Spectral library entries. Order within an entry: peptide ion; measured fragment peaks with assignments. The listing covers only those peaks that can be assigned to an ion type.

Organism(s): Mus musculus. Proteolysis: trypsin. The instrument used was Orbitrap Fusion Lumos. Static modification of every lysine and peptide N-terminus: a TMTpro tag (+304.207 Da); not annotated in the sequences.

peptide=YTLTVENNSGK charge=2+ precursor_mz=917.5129
```text
305.214;623 whole tag
440.282;486 a1
451.319;550 y1
468.277;1000 b1
508.341;368 y2
541.328;83 a2
551.314;68 b2-H2O
569.324;639 b2
595.373;372 y3
654.414;180 a3
664.398;137 b3-H2O
682.409;474 b3
692.387;66 y4-NH3
709.416;279 y4
755.461;120 a4
765.444;210 b4-H2O
783.456;632 b4
823.459;353 y5
854.529;91 a5
864.513;271 b5-H2O
882.524;274 b5
934.486;126 y6-H2O
952.500;511 y6
1011.567;384 b6
1051.568;270 y7
1125.609;217 b7
1152.617;299 y8
1239.654;175 b8
1248.677;46 y9-NH3
1265.695;117 y9
1326.684;62 b9
1349.722;80 y10-NH3
1366.743;204 y10
```
Certainty: 99%

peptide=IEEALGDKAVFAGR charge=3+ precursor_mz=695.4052
```text
120.081;221 F immonium
158.092;150 y1-NH3
175.119;550 y1
215.114;139 y2-NH3
232.140;154 y2
303.178;178 y3
305.214;564 whole tag
390.304;279 a1
418.299;747 b1
450.246;312 y4
547.341;428 b2
549.314;178 y5
605.359;175 internal-GDK
620.352;230 y6
747.420;686 b4
860.504;170 b5
1032.552;442 b7
1052.653;1000 y7
1224.698;491 y9
1337.778;153 y10
1408.825;359 y11
1535.894;290 b9
1666.911;381 y13
```
Certainty: 99%

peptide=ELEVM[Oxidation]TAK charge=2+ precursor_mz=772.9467
```text
305.214;406 whole tag
406.261;173 a1
434.256;1000 b1
451.319;834 y1
519.346;163 a2
522.356;598 y2
547.340;400 b2
606.376;106 y3-NH3
623.404;448 y3
648.387;215 a3
676.383;978 b3
706.441;590 y4-CH4SO
747.455;754 a4
763.936;113 parent-H2O^2
770.438;115 y4
775.451;762 b4
805.508;292 y5-CH4SO
858.487;358 b5-CH4SO
869.504;116 y5
922.484;154 b5
934.550;182 y6-CH4SO
959.539;174 b6-CH4SO
1030.572;164 b7-CH4SO
1047.632;280 y7-CH4SO
```
Certainty: 99%